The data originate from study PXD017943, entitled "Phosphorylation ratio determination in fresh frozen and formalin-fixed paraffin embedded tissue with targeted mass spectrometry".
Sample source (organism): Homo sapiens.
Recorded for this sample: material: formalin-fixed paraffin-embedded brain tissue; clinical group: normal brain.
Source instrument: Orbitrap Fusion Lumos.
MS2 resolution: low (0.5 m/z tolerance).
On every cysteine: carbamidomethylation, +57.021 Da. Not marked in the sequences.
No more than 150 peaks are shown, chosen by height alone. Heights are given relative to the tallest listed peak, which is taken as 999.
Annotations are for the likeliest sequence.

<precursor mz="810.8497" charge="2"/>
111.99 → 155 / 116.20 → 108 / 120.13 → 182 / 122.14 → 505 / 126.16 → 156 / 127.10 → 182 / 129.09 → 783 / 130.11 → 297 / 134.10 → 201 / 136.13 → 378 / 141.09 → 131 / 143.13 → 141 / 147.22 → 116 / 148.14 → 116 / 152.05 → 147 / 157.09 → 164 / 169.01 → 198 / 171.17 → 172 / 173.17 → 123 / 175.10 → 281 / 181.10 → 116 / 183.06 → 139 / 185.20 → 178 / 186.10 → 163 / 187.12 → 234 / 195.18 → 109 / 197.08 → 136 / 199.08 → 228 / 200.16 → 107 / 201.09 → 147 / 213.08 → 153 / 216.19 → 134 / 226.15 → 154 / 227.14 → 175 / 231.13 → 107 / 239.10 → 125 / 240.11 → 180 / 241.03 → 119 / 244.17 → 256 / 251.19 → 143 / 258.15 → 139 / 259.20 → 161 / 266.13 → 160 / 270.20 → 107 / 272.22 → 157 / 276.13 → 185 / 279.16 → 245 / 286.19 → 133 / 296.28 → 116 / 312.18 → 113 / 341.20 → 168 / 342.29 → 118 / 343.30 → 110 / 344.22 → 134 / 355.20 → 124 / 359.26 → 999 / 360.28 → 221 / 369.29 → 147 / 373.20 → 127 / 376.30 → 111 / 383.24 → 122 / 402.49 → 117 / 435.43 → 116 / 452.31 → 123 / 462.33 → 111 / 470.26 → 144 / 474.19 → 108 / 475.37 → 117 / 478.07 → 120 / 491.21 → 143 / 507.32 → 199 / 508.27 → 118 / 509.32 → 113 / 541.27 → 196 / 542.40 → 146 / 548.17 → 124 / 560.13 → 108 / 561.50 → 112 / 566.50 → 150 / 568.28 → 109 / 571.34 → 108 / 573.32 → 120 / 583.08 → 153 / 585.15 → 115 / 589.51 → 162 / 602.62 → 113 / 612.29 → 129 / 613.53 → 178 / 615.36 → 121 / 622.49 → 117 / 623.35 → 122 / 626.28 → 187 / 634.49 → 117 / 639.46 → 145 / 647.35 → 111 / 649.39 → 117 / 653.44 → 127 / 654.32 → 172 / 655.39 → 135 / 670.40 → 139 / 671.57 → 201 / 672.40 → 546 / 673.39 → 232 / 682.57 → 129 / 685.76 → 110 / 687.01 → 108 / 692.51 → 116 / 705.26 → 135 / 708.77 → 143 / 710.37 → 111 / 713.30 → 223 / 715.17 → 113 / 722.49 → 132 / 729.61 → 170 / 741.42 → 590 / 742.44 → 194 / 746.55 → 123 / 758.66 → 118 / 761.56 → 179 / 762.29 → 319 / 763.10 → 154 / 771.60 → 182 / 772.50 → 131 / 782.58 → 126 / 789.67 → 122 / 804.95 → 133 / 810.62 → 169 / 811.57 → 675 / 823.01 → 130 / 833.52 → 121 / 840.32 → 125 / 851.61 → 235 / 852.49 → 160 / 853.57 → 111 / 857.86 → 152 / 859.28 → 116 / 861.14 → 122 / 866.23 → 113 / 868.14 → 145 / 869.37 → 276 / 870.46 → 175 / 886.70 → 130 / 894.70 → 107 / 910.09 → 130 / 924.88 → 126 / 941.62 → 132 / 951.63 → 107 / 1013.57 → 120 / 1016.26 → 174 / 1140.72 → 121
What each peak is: 175.10 y1 +R | 359.26 y3 +PS | 474.19 y4 +D | 672.40 y6 +PT | 279.16 b2 +YD | 507.32 b4 +LD | 654.32 b5 +F | 741.42 y7-H3PO4 | 251.19 a2 | 762.29 prec-H3PO4++ | 120.13 imm. F | 360.28 y3 M+1 | 673.39 y6 M+1 | 742.44 y7-H3PO4 M+1
Best hit: YDLDFKS(+79.97)PTDPSR
Match confidence: 99%
PTMs: phosphorylation on S7; Theoretical neutral mass: 1619.6869 Da; Precursor mass error: -1.2 ppm; Share of listed intensity explained: 17%; Bond coverage: 7 of 12; Source protein: Gamma-enolase (ENO2, P09104); Location: 257-269; Organism: Homo sapiens; Precursor neutral mass: 1619.685 Da; Order not fixed by the main ion series: Y1-D2, L3-D4, K6-S7, P8-T9, P11-S12